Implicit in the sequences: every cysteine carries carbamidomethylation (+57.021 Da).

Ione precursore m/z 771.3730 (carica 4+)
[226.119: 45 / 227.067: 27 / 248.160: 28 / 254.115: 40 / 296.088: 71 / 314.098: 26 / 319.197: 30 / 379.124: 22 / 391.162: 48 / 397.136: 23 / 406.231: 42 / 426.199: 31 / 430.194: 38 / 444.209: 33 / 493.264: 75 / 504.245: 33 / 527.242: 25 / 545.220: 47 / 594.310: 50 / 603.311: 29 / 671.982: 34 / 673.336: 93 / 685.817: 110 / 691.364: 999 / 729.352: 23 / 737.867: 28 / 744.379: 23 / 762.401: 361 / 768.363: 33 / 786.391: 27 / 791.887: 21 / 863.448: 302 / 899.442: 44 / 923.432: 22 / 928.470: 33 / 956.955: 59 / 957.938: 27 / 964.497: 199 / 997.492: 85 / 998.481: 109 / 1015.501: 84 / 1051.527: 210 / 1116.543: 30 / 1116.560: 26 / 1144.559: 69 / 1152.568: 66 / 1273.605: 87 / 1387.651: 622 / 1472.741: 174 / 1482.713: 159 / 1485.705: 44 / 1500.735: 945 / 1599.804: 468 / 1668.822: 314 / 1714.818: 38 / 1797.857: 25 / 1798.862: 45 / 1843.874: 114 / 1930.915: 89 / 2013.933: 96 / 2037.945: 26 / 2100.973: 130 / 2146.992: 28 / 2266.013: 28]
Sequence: KEGDDKPQVFENIVS[+27.9949]ESTSTTAPTSSATK
Probability correct: 60%
Lower-ranked matches: KEGDDKPQVFENIVSES[+27.9949]TSTTAPTSSATK, probability 25%
The site of the modification is ambiguous.
Precursor neutral mass: 3081.463 Da
Fragment matches (best match): 226.12 -> int. PQ; 248.16 -> y2+; 319.20 -> y3+; 391.16 -> int. FEN; 406.23 -> y4+; 430.19 -> b4+; 444.21 -> int. PTSSA; 493.26 -> y5+; 504.25 -> int. QVFE; 545.22 -> b5+; 594.31 -> y6+; 685.82 -> b12-NH3++; 691.36 -> y7+; 762.40 -> y8+; 863.45 -> y9+; 956.96 -> b17-H2O++; 964.50 -> y10+; 997.49 -> b9+; 1051.53 -> y11+; 1144.56 -> b10+; 1152.57 -> y12+; 1273.61 -> b11+; 1387.65 -> b12+; 1472.74 -> a13+; 1482.71 -> b13-H2O+; 1500.74 -> b13+; 1599.80 -> b14+; 1714.82 -> b15+; 1843.87 -> b16+; 1930.92 -> b17+; 2013.93 -> b18-H2O+; 2100.97 -> b19-H2O+

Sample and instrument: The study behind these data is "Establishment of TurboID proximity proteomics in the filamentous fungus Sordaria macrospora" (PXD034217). This sample is of Sordaria macrospora origin. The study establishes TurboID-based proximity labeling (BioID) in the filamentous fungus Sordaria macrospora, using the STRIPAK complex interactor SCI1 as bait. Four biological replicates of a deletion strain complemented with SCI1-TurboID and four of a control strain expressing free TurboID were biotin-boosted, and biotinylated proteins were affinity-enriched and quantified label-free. Sample details: material: mycelium; medium: Sordaria Westergaard's medium with 50 nM biotin and 40 mg/L arginine; time: 4 days growth; treatment: biotin boost 10 µM, 30 min; extract: biotin affinity purification (Strep-Tactin). Digestion enzyme: trypsin. Acquisition was done on Q Exactive HF. These are deconvoluted peaks, so an ion of higher charge, the precursor included, can appear at its 1+ m/z.